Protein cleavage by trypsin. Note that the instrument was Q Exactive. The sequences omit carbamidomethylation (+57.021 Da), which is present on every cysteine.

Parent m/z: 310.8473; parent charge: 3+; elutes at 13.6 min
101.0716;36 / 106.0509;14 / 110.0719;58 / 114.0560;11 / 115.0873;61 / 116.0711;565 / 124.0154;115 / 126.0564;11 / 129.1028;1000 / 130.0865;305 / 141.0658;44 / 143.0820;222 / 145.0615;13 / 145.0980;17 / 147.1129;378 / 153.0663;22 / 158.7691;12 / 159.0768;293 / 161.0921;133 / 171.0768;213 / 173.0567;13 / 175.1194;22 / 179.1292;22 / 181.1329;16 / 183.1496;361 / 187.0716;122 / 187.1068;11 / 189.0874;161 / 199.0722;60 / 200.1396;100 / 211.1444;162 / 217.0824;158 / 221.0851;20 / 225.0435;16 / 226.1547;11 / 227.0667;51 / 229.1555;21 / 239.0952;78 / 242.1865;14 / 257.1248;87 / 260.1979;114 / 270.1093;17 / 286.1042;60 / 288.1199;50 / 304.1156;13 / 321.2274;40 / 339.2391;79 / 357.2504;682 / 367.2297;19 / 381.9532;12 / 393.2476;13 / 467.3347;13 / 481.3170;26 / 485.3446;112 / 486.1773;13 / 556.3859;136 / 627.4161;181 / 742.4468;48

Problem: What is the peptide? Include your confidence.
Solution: STDAAKPIK (confidence 99%)

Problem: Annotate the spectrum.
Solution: 129.1028 y1-H2O | 130.0865 y1-NH3 | 147.1129 y1 | 161.0921 a2 | 171.0768 b2-H2O | 179.1292 y3++ | 189.0874 b2 | 242.1865 y2-H2O | 260.1979 y2 | 270.1093 int(TDA-H2O) | 286.1042 b3-H2O | 288.1199 int(TDA) | 304.1156 b3 | 339.2391 y3-H2O | 357.2504 y3 | 467.3347 y4-H2O | 485.3446 y4 | 556.3859 y5 | 627.4161 y6 | 742.4468 y7

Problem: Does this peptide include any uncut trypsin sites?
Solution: No.

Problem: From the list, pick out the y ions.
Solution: y1, y2, y3, y4, y5, y6 and y7.